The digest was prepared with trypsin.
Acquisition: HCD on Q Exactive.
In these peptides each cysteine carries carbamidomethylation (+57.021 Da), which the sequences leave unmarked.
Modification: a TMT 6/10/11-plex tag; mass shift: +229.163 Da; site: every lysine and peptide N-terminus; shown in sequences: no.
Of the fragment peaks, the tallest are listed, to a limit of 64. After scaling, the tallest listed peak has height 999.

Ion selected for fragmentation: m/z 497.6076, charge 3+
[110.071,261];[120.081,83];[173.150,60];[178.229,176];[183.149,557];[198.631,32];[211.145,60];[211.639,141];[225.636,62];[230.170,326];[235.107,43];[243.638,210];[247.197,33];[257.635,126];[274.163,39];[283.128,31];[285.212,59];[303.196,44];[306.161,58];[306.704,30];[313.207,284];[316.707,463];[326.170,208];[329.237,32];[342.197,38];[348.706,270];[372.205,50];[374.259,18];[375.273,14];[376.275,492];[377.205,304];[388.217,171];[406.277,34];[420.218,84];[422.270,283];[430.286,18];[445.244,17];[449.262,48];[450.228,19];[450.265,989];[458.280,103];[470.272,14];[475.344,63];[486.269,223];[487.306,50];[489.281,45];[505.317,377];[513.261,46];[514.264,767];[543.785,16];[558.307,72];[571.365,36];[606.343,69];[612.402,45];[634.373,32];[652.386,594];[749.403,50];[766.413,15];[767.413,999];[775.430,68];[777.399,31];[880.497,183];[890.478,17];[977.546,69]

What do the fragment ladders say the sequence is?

The precursor, m/z 497.6076 with charge state 3+, has neutral mass 1489.801 Da.

We read the y series from the C-terminus, starting from water plus a proton (19.018):
y1 376.275: +357.257 = K(+229.16)
y2 505.317: +129.042 = E
y3 652.386: +147.069 = F
y4 767.413: +115.027 = D
y5 880.497: +113.084 = L/I
y6 977.546: +97.049 = P
Delta (MH+ - last y): 513.26 = a gap consistent with H + M(+15.99), after taking off the terminal +229.16

b ladder (N-terminus first), start = proton (1.007):
b1 377.205: +376.198 = M(+15.99) with the terminal +229.16
b2 514.264: +137.059 = H

The peptide M[Oxidation]HPIDFEK is the match, with a theoretical mass of 1489.800 Da. Telling L from I takes more than these masses.

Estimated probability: 99%
Ions assigned: Imm-H (110.071); Imm-F (120.081); int. PI-CO (183.149); int. PI (211.145); intact tag (230.170); b2++ (257.635); b3++ (306.161); int. PID (326.170); y7+++ (372.205); y1 (376.275); b1 (377.205); b5++ (420.218); b2-CH4SO (450.265); a2 (486.269); y2-H2O (487.306); y6++ (489.281); y2 (505.317); b2 (514.264); y3-H2O (634.373); y3 (652.386); y4-H2O (749.403); y4 (767.413); b5-CH4SO (775.430); y5 (880.497); y6 (977.546)